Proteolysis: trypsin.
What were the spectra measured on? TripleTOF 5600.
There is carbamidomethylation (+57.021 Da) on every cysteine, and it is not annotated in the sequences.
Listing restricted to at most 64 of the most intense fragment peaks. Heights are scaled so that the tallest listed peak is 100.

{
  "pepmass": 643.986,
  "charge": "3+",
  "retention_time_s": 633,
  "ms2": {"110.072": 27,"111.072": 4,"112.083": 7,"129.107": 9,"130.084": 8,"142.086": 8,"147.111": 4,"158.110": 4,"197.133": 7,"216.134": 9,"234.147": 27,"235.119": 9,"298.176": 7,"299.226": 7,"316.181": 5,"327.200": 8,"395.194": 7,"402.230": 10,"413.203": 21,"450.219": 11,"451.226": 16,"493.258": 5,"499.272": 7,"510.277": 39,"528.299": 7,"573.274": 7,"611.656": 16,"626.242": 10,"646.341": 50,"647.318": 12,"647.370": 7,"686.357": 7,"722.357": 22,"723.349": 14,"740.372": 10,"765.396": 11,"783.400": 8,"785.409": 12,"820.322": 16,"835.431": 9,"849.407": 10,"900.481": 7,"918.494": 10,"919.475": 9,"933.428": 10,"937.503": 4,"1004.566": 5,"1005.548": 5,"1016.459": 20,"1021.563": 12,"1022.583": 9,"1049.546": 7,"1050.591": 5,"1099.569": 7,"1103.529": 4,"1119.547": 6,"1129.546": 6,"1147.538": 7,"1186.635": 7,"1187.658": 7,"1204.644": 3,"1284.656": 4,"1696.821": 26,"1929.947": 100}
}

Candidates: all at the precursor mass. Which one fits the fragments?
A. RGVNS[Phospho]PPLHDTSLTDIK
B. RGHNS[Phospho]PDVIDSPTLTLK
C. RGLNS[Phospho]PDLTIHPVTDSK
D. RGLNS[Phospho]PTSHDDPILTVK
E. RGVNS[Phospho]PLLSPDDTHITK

Best fit: C
In terms of matched b and y ions, the counts are 2 for A, 1 for B, 10 for C, 1 for D and 1 for E.

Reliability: 0.99
Ion assignments:
m/z 147.111: y1
m/z 234.147: y2
m/z 450.219: y4
m/z 646.341: y6
m/z 783.400: y7
m/z 499.272: y9^2
m/z 820.322: b7
m/z 933.428: b8
m/z 1147.538: b10
m/z 1696.821: b15
m/z 216.134: y2-H2O
m/z 765.396: y7-H2O
m/z 510.277: b5-H3PO4
m/z 722.357: b7-H3PO4
m/z 835.431: b8-H3PO4
m/z 1016.459: b9-H2O
m/z 1129.546: b10-H2O
m/z 1186.635: b11-H3PO4
m/z 1929.947: precursor
m/z 235.119: int. HP
m/z 298.176: int. PVT
m/z 413.203: int. PVTD
m/z 110.072: immonium H